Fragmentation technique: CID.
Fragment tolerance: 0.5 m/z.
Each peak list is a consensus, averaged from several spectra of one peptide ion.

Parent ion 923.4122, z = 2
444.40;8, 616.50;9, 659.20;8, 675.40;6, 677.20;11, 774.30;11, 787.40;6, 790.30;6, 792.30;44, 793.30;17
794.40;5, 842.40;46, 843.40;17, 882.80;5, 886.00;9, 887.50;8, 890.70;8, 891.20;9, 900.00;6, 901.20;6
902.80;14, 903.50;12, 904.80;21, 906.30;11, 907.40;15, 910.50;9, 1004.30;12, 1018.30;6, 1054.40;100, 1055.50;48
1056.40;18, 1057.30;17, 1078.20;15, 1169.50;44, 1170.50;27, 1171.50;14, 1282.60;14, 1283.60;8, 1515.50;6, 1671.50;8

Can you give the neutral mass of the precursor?
Computed: 1844.810 Da. Method: (m/z − 1.00728) × 2.

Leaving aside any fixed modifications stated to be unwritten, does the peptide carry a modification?
Affirmative: oxidation on M2.

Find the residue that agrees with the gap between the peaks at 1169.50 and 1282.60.
Between the peaks lies a gap of 113.10, matching leucine or isoleucine (L/I), for which the residue mass is 113.08.

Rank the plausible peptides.
AM[Oxidation]ESELDPDPEGDLGVR
Conf.: 99%

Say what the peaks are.
444.40 y4
616.50 y6
659.20 b6-H2O
677.20 b6
774.30 b7-H2O
792.30 b7
793.30 b7 13C
842.40 y8
843.40 y8 13C
1004.30 b9
1054.40 y10
1055.50 y10 13C
1169.50 y11
1170.50 y11 13C
1282.60 y12
1283.60 y12 13C
1515.50 b14
1671.50 b16

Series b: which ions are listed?
b6, b7, b9, b14 and b16.